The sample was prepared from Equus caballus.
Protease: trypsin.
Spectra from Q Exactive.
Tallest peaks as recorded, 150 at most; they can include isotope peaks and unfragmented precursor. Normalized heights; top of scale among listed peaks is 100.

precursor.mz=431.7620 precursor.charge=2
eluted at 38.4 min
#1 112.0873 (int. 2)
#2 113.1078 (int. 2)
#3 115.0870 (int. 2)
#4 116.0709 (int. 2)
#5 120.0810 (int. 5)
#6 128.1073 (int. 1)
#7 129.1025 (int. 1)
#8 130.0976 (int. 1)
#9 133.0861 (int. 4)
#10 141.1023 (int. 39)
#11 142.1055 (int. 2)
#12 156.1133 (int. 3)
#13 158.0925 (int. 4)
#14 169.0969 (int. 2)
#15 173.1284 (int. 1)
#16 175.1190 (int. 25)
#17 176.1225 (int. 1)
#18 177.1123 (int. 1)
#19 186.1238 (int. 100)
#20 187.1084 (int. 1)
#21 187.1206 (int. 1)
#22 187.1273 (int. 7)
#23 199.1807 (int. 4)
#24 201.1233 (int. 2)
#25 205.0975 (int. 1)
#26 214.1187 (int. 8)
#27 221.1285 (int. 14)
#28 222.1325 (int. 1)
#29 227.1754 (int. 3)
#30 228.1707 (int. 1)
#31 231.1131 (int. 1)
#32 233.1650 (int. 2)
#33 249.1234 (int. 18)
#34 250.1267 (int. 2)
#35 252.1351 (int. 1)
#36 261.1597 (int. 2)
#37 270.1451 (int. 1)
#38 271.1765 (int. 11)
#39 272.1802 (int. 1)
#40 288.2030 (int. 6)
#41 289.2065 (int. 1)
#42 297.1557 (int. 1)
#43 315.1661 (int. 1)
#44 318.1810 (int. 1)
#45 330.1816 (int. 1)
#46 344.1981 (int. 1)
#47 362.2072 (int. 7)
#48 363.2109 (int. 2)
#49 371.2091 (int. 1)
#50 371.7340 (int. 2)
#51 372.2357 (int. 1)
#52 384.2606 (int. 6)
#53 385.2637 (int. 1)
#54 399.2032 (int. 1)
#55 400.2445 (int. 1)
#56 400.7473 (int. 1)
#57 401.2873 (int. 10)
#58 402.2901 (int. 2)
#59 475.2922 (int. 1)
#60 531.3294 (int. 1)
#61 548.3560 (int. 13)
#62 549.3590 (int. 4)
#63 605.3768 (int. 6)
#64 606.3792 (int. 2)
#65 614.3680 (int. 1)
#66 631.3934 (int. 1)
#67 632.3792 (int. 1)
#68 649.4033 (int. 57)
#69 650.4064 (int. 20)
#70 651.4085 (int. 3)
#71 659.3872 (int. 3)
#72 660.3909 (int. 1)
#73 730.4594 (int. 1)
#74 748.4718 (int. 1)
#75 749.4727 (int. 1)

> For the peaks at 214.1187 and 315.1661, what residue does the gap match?
Taking the difference yields 101.0474, in agreement with threonine (T), residue mass 101.0477.

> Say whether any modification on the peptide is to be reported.
No, there is none to report.

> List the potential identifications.
NVTFILR, confident, 99%

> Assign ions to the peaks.
186.1238	a2
649.4033	y5
175.1190	y1
650.4064	y5 13C
249.1234	int(TF)
221.1285	int(TF-28)
548.3560	y4
271.1765	y2-17
401.2873	y3
214.1187	b2
362.2072	int(TFI)
187.1273	a2 13C
288.2030	y2
384.2606	y3-17
120.0810	Imm-F
199.1807	int(IL-28)
549.3590	y4 13C
158.0925	y1-17
227.1754	int(IL)
651.4085	y5 13C2
250.1267	int(TF) 13C
233.1650	int(FI-28)
112.0873	Imm-R-17
261.1597	int(FI)
201.1233	int(VT)
402.2901	y3 13C
363.2109	int(TFI) 13C
222.1325	int(TF-28) 13C
632.3792	y5-17
631.3934	y5-18
272.1802	y2-17 13C
531.3294	y4-17
297.1557	b3-18
173.1284	int(VT-28)
385.2637	y3-17 13C
315.1661	b3
176.1225	y1 13C
748.4718	y6
231.1131	int(TF-18)
730.4594	y6-18
475.2922	int(TFIL)
289.2065	y2 13C
749.4727	y6 13C
344.1981	int(TFI-18)

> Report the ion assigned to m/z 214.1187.
The identity of the m/z 214.1187 peak is b2: the first 2 residues (NV), charge 1+.